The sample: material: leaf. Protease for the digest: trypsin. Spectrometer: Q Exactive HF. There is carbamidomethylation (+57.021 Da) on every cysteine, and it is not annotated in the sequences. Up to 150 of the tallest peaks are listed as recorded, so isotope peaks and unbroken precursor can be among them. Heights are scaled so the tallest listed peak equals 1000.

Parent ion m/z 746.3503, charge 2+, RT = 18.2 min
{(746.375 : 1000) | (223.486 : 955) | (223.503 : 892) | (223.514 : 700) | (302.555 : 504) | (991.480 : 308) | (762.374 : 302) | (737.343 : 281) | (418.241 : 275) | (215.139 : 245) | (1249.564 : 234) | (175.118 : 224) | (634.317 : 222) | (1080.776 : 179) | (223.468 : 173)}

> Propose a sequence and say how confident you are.
* EIEETQQTDKDR | 99%

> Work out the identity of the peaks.
991.480: y8
762.374: y6
737.343: precursor-H2O^2+
418.241: y3
215.139: a2
1249.564: y10
175.118: y1
634.317: y5

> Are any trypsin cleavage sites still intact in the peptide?
Total missed: 1 (after K10).